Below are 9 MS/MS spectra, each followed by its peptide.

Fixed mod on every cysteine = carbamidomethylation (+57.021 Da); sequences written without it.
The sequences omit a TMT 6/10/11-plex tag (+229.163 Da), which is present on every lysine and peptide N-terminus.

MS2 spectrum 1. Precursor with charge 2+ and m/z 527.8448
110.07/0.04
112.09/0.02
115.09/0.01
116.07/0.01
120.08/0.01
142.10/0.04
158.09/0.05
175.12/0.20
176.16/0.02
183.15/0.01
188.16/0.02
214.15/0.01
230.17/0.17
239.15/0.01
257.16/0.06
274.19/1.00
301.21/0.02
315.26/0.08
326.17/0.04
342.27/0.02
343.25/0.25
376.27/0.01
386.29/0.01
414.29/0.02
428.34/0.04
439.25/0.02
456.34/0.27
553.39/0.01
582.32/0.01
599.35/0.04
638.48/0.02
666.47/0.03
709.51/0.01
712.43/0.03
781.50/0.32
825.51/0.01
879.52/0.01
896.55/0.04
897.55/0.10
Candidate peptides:
1) LLPLDVR, 99%
Peak annotations:
- 112.09: immonium R-NH3
- 158.09: y1-NH3+
- 175.12: y1+
- 230.17: whole tag
- 257.16: y2-NH3+
- 274.19: y2+
- 315.26: a1+
- 326.17: PLD internal
- 343.25: b1+
- 428.34: a2+
- 439.25: LPLD internal
- 456.34: b2+
- 553.39: b3+
- 582.32: y5-NH3+
- 599.35: y5+
- 638.48: a4+
- 666.47: b4+
- 712.43: y6+
- 781.50: b5+

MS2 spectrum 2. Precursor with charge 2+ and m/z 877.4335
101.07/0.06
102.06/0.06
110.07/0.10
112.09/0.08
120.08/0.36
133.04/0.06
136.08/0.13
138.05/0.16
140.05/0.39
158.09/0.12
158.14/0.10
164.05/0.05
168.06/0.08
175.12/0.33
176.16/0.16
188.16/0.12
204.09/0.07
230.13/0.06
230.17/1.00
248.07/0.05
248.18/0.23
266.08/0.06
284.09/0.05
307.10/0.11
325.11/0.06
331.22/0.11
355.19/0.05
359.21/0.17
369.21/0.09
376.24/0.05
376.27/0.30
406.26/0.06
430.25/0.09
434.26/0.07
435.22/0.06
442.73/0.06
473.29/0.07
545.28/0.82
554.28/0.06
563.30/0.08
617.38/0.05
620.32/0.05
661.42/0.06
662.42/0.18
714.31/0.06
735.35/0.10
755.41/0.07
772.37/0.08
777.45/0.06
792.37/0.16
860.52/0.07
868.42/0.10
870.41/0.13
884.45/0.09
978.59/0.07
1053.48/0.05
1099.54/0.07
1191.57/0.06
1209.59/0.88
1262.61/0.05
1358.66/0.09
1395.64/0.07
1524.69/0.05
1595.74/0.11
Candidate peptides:
1) EADPIESQYMVSR, 99%
Peak annotations:
- 101.07: immonium Q
- 102.06: immonium E
- 112.09: immonium R-NH3
- 136.08: immonium Y
- 158.09: y1-NH3+
- 175.12: y1+
- 230.17: whole tag
- 331.22: a1+
- 359.21: b1+
- 430.25: b2+
- 545.28: b3+
- 755.41: b5+
- 868.42: precursor-H2O++
- 870.41: y7+
- 884.45: b6+
- 1099.54: b8+
- 1191.57: y10-H2O+
- 1209.59: y10+
- 1262.61: b9+
- 1395.64: y12+

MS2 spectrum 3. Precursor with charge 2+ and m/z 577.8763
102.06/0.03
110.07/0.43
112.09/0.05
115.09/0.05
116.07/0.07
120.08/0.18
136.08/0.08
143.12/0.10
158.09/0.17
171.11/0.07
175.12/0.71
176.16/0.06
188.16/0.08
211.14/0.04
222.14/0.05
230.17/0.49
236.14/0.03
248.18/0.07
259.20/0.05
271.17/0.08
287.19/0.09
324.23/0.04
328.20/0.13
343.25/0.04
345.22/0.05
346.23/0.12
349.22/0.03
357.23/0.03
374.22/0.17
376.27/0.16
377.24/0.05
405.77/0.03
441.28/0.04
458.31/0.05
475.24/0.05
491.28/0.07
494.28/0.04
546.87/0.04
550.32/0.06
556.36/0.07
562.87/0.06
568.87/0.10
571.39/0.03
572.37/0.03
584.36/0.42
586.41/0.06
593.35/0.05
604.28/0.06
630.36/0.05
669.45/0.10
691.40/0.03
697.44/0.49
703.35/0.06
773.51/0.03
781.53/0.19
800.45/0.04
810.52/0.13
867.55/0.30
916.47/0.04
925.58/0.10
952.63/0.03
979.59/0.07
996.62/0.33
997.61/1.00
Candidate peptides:
1) GSPLLIGIR, 99%
Peak annotations:
- 112.09: immonium R-NH3
- 143.12: IG-CO internal
- 158.09: y1-NH3+
- 171.11: IG internal
- 175.12: y1+
- 211.14: PL internal
- 230.17: whole tag
- 259.20: a1+
- 271.17: y2-NH3+
- 287.19: b1+
- 324.23: PLL internal
- 328.20: y3-NH3+
- 345.22: y3+
- 346.23: a2+
- 374.22: b2+
- 441.28: y4-NH3+
- 458.31: y4+
- 556.36: a4+
- 568.87: precursor-H2O++
- 571.39: y5+
- 584.36: b4+
- 669.45: a5+
- 697.44: b5+
- 781.53: y7+
- 810.52: b6+
- 867.55: b7+

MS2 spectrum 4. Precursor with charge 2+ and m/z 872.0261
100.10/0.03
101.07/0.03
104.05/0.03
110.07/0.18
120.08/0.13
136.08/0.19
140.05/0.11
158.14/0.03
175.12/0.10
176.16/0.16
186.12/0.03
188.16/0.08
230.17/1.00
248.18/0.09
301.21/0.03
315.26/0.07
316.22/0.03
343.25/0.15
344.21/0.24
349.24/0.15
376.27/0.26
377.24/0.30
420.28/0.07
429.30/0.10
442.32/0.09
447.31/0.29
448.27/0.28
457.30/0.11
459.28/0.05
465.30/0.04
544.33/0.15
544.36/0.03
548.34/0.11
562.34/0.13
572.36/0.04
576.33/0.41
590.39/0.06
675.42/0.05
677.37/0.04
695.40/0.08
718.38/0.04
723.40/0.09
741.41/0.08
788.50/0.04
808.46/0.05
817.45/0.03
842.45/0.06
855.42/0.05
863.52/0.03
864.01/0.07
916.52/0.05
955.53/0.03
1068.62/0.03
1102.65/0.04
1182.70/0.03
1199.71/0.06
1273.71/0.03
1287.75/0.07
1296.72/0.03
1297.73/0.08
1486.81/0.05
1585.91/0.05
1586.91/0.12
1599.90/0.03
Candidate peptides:
1) NISPSNILLDAK, 99%
Peak annotations:
- 230.17: whole tag
- 316.22: a1+
- 344.21: b1+
- 376.27: y1+
- 429.30: a2+
- 447.31: y2+
- 457.30: b2+
- 544.33: b3+
- 562.34: y3+
- 675.42: y4+
- 788.50: y5+
- 842.45: b6+
- 955.53: b7+
- 1068.62: b8+
- 1199.71: y9+
- 1296.72: b10+

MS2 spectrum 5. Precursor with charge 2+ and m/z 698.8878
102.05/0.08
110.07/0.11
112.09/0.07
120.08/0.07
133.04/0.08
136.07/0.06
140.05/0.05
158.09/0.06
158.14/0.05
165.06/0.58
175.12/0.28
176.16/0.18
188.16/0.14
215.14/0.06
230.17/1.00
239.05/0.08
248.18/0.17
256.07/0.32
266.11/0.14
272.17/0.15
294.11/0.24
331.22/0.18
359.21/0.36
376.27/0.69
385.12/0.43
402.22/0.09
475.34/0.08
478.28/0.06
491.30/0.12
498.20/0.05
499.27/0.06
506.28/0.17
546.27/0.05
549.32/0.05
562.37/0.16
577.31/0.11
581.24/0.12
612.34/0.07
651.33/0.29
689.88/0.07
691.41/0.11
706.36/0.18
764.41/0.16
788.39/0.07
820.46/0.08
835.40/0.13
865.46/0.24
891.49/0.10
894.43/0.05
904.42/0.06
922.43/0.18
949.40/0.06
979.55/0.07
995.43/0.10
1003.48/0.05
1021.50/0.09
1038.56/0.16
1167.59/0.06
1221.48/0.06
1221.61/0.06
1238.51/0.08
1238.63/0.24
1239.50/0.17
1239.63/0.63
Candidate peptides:
1) EFAEESVK, 99%
Peak annotations:
- 102.05: immonium E
- 120.08: immonium F
- 230.17: whole tag
- 331.22: a1+
- 359.21: b1+
- 376.27: y1+
- 402.22: y5-NH3++
- 475.34: y2+
- 478.28: a2+
- 506.28: b2+
- 549.32: a3+
- 562.37: y3+
- 577.31: b3+
- 689.88: precursor-H2O++
- 691.41: y4+
- 706.36: b4+
- 820.46: y5+
- 835.40: b5+
- 891.49: y6+
- 894.43: a6+
- 904.42: b6-H2O+
- 922.43: b6+
- 1003.48: b7-H2O+
- 1021.50: b7+
- 1038.56: y7+

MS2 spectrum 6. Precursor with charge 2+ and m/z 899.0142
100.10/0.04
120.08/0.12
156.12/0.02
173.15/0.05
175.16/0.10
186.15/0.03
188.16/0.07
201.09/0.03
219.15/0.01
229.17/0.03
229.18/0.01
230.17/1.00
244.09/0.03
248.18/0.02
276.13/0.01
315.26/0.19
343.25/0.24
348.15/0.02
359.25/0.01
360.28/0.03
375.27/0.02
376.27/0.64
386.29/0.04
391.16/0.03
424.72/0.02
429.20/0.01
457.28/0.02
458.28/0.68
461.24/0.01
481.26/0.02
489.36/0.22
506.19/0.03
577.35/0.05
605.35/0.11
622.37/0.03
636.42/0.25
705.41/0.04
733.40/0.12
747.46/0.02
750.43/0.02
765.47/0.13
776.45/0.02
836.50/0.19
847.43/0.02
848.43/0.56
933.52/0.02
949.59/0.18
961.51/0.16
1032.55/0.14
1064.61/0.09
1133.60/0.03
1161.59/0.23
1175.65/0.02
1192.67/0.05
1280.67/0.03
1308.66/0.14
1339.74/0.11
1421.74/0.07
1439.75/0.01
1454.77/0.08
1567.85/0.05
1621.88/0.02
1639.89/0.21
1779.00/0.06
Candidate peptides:
1) LDFQDIAEFIK, 99%
Peak annotations:
- 120.08: immonium F
- 201.09: AE internal
- 230.17: whole tag
- 244.09: QD internal
- 276.13: FQ internal
- 315.26: a1+
- 343.25: b1+
- 348.15: AEF internal
- 359.25: y1-NH3+
- 376.27: y1+
- 391.16: DFQ internal
- 429.20: DIAE internal
- 458.28: b2+
- 461.24: IAEF internal
- 489.36: y2+
- 506.19: DFQD internal
- 577.35: a3+
- 605.35: b3+
- 636.42: y3+
- 705.41: a4+
- 733.40: b4+
- 747.46: y4-H2O+
- 765.47: y4+
- 836.50: y5+
- 848.43: b5+
- 933.52: a6+
- 949.59: y6+
- 961.51: b6+
- 1032.55: b7+
- 1064.61: y7+
- 1133.60: a8+
- 1161.59: b8+
- 1175.65: y8-NH3+
- 1192.67: y8+
- 1280.67: a9+
- 1308.66: b9+
- 1339.74: y9+
- 1421.74: b10+
- 1454.77: y10+

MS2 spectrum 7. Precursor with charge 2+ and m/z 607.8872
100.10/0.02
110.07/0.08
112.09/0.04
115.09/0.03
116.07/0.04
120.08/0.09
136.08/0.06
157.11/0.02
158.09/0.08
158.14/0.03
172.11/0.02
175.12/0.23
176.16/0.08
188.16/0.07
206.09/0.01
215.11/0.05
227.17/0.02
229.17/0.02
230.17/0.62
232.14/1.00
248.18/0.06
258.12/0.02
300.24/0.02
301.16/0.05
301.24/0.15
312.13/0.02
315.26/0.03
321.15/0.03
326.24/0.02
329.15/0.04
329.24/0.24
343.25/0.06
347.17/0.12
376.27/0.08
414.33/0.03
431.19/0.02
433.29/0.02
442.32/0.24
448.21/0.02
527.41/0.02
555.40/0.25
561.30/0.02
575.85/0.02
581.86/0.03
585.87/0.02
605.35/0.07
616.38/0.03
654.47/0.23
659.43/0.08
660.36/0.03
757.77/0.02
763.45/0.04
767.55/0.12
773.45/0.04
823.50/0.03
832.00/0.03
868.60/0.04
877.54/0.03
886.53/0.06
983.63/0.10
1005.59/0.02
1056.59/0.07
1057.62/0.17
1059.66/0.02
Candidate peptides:
1) VLIVLTDGR, 99%
Peak annotations:
- 112.09: immonium R-NH3
- 157.11: y1-H2O+
- 158.09: y1-NH3+
- 175.12: y1+
- 215.11: y2-NH3+
- 227.17: LI internal
- 230.17: whole tag
- 232.14: y2+
- 301.24: a1+
- 326.24: LIV internal
- 329.15: y3-H2O+
- 329.24: b1+
- 347.17: y3+
- 414.33: a2+
- 431.19: y4-NH3+
- 442.32: b2+
- 448.21: y4+
- 527.41: a3+
- 555.40: b3+
- 561.30: y5+
- 654.47: b4+
- 660.36: y6+
- 767.55: b5+
- 773.45: y7+
- 868.60: b6+
- 886.53: y8+
- 983.63: b7+

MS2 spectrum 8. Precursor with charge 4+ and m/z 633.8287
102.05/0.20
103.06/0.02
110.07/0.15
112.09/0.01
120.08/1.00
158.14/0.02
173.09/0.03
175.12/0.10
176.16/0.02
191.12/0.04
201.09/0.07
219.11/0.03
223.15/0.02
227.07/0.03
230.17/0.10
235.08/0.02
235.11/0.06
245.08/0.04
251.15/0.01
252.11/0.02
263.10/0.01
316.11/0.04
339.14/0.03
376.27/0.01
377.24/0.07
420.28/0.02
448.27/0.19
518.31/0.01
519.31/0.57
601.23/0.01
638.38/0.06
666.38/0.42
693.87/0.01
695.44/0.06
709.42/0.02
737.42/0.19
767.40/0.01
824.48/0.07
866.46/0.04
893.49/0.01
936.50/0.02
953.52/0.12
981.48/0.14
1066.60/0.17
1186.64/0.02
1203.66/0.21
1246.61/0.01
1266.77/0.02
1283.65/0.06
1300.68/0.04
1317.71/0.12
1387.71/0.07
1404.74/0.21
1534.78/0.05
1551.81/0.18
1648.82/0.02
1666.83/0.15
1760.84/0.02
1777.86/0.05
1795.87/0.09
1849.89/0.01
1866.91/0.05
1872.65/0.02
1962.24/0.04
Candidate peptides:
1) FAAFAEDFSNHIEEYKR, 99%
Peak annotations:
- 102.05: immonium E
- 110.07: immonium H
- 112.09: immonium R-NH3
- 120.08: immonium F
- 173.09: AE-CO internal
- 175.12: y1+
- 191.12: AF-CO internal
- 201.09: AE internal
- 219.11: AF internal
- 223.15: HI-CO internal
- 227.07: ED-H2O internal
- 230.17: whole tag
- 235.11: FS internal
- 245.08: ED internal
- 251.15: HI internal
- 252.11: NH internal
- 263.10: DF internal
- 316.11: AED internal
- 339.14: SNH internal
- 377.24: b1+
- 420.28: a2+
- 448.27: b2+
- 519.31: b3+
- 638.38: a4+
- 666.38: b4+
- 693.87: y9-H2O++
- 695.44: y3+
- 709.42: a5+
- 737.42: b5+
- 767.40: y10-H2O++
- 824.48: y4+
- 866.46: b6+
- 936.50: y5-NH3+
- 953.52: y5+
- 981.48: b7+
- 1066.60: y6+
- 1186.64: y7-NH3+
- 1203.66: y7+
- 1300.68: y8-NH3+
- 1317.71: y8+
- 1387.71: y9-NH3+
- 1404.74: y9+
- 1534.78: y10-NH3+
- 1551.81: y10+
- 1648.82: y11-H2O+
- 1666.83: y11+
- 1777.86: y12-H2O+
- 1795.87: y12+
- 1849.89: y13-NH3+
- 1866.91: y13+

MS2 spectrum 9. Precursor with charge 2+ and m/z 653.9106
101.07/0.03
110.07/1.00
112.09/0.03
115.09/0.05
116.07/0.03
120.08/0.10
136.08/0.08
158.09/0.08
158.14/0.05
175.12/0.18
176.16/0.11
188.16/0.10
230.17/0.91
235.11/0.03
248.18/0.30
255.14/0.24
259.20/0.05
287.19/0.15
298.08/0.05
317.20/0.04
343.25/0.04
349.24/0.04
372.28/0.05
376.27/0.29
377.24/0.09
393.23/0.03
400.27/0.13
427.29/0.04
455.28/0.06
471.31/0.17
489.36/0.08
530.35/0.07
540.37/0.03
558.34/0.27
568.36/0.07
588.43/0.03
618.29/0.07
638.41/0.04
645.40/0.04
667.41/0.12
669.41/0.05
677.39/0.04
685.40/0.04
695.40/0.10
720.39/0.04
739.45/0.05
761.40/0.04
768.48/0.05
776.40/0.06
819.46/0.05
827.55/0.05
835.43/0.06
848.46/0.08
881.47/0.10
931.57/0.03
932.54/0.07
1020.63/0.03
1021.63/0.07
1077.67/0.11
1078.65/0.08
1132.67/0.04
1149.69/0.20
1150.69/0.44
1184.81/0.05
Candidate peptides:
1) GPALTVYK, 90%
Peak annotations:
- 136.08: immonium Y
- 230.17: whole tag
- 259.20: a1+
- 287.19: b1+
- 376.27: y1+
- 427.29: a3+
- 455.28: b3+
- 540.37: a4+
- 568.36: b4+
- 638.41: y3+
- 669.41: b5+
- 739.45: y4+
- 768.48: b6+
- 1020.63: y7+

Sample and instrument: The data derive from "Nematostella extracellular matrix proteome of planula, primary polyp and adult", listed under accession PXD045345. The sample was taken from Nematostella vectensis. Proteins were proteolysed with trypsin. The mass spectrometer was Q Exactive.